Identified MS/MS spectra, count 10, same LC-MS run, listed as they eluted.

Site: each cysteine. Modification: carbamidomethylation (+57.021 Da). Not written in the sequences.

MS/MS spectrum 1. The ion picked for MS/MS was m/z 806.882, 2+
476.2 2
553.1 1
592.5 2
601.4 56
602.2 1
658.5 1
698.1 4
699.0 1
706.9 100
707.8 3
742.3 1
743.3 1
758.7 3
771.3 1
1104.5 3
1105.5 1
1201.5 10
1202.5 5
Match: SLPNPPSNSGADATER (prob. 0.90)
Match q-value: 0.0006 | Measured neutral mass: 1611.749 Da | Order taken from the database: S1-L2, P3-N4, P6-D12, A13-R16
What each peak is:
476.2  y4
592.5  y12-18(2+)
601.4  y12(2+)
706.9  y14(2+)
1104.5  y11
1105.5  y11 M+1
1201.5  y12
1202.5  y12 M+1

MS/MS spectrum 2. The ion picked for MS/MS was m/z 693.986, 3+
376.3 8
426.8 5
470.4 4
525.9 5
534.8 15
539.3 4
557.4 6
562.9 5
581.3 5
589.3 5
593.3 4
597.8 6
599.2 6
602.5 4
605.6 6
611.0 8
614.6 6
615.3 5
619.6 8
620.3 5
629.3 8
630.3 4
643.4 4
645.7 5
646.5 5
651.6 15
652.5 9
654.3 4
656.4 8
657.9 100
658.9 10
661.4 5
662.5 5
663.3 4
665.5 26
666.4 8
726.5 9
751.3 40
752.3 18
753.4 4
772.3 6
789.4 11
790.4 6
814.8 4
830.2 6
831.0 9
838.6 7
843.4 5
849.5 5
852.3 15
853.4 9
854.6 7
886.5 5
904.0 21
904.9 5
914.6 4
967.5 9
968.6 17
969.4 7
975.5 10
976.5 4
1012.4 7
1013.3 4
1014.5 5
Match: GSEFAHPQITCTPDQYTK (prob. 0.99)
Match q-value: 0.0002 | Measured neutral mass: 2078.936 Da | Order taken from the database: G1-S2, F4-H6, P7-T10, Q15-K18
What each peak is:
376.3  y6(2+)
534.8  b10(2+)
539.3  y4
629.3  b6
630.3  b6 M+1
654.3  y5
656.4  b12-18(2+)
665.5  b12(2+)
726.5  y12(2+)
751.3  y6
752.3  y6 M+1
852.3  y7
853.4  y7 M+1
904.0  y15(2+)
967.5  b9 or b17(2+)
968.6  y16(2+)

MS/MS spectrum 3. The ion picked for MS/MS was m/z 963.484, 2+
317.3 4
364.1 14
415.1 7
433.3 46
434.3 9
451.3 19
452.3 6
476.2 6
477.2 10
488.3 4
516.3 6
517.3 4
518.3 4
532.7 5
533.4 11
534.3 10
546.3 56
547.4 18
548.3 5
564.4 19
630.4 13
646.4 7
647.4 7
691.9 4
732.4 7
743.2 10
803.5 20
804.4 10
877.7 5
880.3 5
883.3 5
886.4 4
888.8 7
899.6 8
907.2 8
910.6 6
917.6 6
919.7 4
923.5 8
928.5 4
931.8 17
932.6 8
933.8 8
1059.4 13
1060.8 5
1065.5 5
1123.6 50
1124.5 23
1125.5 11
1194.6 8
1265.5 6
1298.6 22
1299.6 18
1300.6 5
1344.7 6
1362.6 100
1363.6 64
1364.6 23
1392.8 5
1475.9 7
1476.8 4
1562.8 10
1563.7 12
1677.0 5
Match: [+42.0106]-AHLSLPAAPSTM[+15.9949]DASAVTK (prob. 0.90)
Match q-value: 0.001 | Measured neutral mass: 1924.953 Da | Order taken from the database: H2-L3, P9-K19
What each peak is:
364.1  b3
433.3  b4-18
434.3  b4-18 M+1
451.3  b4
452.3  b4 M+1
488.3  y5-17
546.3  b5-18
547.4  b5-18 M+1
564.4  b5
732.4  b7
803.5  b8
804.4  b8 M+1
907.2  y18(2+)
1123.6  y11
1124.5  y11 M+1
1194.6  y12
1265.5  y13
1344.7  y14-18
1362.6  y14
1363.6  y14 M+1
1475.9  y15
1476.8  y15 M+1
1562.8  y16
1563.7  y16 M+1

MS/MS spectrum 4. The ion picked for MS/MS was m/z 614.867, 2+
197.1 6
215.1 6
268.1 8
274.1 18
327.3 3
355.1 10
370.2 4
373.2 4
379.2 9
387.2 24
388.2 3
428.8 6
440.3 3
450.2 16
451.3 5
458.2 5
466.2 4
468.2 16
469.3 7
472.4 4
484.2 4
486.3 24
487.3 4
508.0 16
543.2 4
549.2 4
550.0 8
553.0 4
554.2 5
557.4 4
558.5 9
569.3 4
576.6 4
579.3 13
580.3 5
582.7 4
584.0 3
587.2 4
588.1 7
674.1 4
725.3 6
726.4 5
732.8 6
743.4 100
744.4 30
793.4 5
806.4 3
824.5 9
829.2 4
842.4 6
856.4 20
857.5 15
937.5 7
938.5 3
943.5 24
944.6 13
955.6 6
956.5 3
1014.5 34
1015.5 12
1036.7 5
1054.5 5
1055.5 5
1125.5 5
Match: LTASIEQVIVR (prob. 0.99)
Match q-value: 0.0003 | Measured neutral mass: 1227.719 Da | Order taken from the database: E6-Q7
What each peak is:
197.1  b2-18
215.1  b2
268.1  b3-18
274.1  y2
355.1  b4-18
370.2  y3-17
373.2  b4
387.2  y3
388.2  y3 M+1
428.8  y7(2+)
458.2  a5
468.2  b5-18
472.4  y8(2+)
486.3  y4
487.3  y4 M+1
508.0  y9(2+)
558.5  y10(2+)
743.4  y6
744.4  y6 M+1
824.5  b8-18
842.4  b8
856.4  y7
937.5  b9-18
943.5  y8
944.6  y8 M+1
955.6  b9
956.5  b9 M+1
1014.5  y9
1015.5  y9 M+1
1054.5  b10

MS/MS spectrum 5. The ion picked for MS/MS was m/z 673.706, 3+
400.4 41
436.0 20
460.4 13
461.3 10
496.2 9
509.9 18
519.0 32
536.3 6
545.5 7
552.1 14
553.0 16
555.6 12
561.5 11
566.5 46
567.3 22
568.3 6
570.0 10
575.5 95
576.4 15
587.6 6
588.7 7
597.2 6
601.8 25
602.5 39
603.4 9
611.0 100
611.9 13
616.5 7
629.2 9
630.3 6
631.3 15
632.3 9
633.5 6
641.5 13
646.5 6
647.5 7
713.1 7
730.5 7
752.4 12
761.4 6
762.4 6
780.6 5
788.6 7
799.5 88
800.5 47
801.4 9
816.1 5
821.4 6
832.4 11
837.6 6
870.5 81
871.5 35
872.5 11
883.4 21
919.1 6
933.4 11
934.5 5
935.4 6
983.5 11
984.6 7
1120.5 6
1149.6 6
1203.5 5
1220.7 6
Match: GRPYLFSNTIAPAAVGGSLK (prob. 0.90)
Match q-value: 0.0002 | Measured neutral mass: 2018.096 Da | Order taken from the database: G1-S7, P12-A13, V15-K20
What each peak is:
400.4  y9(2+)
436.0  y10(2+)
519.0  b9(2+)
566.5  b10-18(2+)
575.5  b10(2+)
601.8  b11-18(2+)
611.0  b11(2+)
631.3  y7
730.5  b14(2+)
799.5  y9
800.5  y9 M+1
821.4  b7
870.5  y10
871.5  y10 M+1
935.4  b8
983.5  y11
984.6  y11 M+1
1149.6  b10
1220.7  b11

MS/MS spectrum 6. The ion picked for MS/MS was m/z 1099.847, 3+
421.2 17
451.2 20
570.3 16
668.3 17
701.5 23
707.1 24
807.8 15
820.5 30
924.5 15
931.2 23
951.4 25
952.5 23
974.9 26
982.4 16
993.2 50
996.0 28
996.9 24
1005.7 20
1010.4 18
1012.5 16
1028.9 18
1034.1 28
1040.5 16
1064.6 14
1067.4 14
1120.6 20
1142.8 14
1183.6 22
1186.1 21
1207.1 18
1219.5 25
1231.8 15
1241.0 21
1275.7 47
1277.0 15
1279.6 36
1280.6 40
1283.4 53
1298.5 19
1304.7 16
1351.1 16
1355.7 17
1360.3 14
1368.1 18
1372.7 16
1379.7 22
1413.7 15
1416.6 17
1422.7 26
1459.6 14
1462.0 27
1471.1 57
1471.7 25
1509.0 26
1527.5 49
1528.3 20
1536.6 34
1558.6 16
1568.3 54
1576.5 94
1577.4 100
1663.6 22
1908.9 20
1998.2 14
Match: VQEYTLGDDKYTYVEDVCNGQSCTLLVK (prob. 0.90)
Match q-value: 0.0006 | Measured neutral mass: 3296.519 Da | Order taken from the database: V1-E3, Y4-Y11, T12-V17, C18-N19, G20-Q21, C23-V27
What each peak is:
820.5  y7
951.4  b16-18(2+)
993.2  y17(2+)
1005.7  y9
1010.4  b17(2+)
1279.6  y11
1283.4  b22(2+)
1413.7  b12 or b24(2+)
1471.1  y25(2+)
1558.6  b13-18
1576.5  b27(2+)

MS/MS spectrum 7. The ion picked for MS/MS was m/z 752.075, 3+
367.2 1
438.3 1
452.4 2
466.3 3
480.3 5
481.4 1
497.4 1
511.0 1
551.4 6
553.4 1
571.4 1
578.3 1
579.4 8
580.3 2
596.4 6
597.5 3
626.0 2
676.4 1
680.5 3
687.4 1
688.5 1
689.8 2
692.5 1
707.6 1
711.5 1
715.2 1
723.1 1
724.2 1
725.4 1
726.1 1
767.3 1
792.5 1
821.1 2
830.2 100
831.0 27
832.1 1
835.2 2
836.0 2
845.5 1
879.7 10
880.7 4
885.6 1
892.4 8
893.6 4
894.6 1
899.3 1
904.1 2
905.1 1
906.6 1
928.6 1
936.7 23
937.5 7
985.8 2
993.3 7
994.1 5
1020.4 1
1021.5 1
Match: LGVLNVPVPDTEKPDASAIYR (prob. 0.90)
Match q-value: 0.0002 | Measured neutral mass: 2253.203 Da | Order taken from the database: L1-V3, P7-D10, T11-K13, P14-D15, A16-R21
What each peak is:
480.3  b5-17
481.4  b5-17 M+1
579.4  b6-17
580.3  b6-17 M+1
596.4  b6
597.5  b6 M+1
626.0  y11(2+)
680.5  y6
830.2  y15(2+)
879.7  y16(2+)
892.4  y8
893.6  y8 M+1
936.7  y17(2+)
993.3  y18(2+)

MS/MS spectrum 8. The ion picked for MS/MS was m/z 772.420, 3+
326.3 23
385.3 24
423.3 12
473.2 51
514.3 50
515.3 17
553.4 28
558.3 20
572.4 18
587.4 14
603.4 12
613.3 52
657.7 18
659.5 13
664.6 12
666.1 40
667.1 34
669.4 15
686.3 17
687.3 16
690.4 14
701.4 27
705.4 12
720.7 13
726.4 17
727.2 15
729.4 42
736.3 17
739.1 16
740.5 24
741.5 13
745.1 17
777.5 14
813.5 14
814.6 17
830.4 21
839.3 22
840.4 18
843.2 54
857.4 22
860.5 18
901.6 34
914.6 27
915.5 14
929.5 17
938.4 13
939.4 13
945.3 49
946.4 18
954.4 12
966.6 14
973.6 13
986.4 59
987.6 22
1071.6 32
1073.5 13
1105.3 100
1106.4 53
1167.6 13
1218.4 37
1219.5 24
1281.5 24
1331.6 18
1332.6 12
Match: AVATTTAAAVDTTQVTSLVEPLR (prob. 0.90)
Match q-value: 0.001 | Measured neutral mass: 2314.238 Da | Order taken from the database: A1-V10, D11-V15, P21-R23
What each peak is:
385.3  y3
514.3  y4
515.3  y4 M+1
613.3  y5
669.4  b8-18
701.4  b15(2+)
726.4  y6
813.5  y7
857.4  b10
901.6  b19(2+)
914.6  y8
915.5  y8 M+1
1073.5  b12 or y21(2+)

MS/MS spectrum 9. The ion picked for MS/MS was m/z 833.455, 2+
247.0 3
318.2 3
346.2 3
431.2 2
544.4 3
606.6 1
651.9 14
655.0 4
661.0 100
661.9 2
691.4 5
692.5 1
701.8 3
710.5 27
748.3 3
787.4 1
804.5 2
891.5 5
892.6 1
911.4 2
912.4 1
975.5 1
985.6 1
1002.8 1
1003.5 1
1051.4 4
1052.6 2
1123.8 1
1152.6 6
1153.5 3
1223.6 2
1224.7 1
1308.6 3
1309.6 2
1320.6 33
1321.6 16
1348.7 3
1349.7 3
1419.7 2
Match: VFVPATCSIFLIGNK (prob. 0.99)
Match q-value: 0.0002 | Measured neutral mass: 1664.895 Da | Order taken from the database: V1-F2, S8-I9, G13-K15
What each peak is:
247.0  b2
346.2  b3
431.2  y4
544.4  y5
651.9  y12-18(2+)
661.0  y12(2+)
691.4  y6
692.5  y6 M+1
710.5  y13(2+)
891.5  y8
892.6  y8 M+1
975.5  b9
1051.4  y9
1052.6  y9 M+1
1152.6  y10
1153.5  y10 M+1
1223.6  y11
1224.7  y11 M+1
1320.6  y12
1321.6  y12 M+1
1348.7  b12

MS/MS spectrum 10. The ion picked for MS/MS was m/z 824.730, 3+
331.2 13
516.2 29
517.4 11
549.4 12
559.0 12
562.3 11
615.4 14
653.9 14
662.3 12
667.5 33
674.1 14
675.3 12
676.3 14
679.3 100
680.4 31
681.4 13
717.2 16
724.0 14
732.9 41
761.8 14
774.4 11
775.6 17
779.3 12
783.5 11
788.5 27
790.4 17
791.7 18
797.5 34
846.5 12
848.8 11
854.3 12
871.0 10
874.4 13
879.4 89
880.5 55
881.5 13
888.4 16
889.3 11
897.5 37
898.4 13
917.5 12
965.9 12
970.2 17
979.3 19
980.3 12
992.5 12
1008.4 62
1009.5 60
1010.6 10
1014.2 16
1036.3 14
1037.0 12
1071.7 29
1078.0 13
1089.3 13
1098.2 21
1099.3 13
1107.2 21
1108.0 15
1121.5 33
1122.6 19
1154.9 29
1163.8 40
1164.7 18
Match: ESKDDAAESVFTALEAEYNAALK (prob. 0.99)
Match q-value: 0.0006 | Measured neutral mass: 2471.168 Da | Order taken from the database: E1-A7, E8-A13, A16-E17, N19-A20
What each peak is:
331.2  y3
516.2  y5
517.4  y5 M+1
676.3  b13(2+)
679.3  y6
680.4  y6 M+1
717.2  b7
732.9  b14(2+)
788.5  b15-18(2+)
797.5  b15(2+)
879.4  y8
880.5  y8 M+1
888.4  b17-18(2+)
897.5  b17(2+)
1008.4  y9
1071.7  b20(2+)
1107.2  b21(2+)
1121.5  y10
1122.6  y10 M+1
1163.8  b22(2+)

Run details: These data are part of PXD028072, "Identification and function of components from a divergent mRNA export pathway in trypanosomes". Source organism: Trypanosoma cruzi Dm28c. Conditions of this sample: strain: Dm28c; genotype: wild type. Protease for the digest: trypsin. Acquired on LTQ Orbitrap XL ETD. Fragment m/z values are accurate only to about 0.5.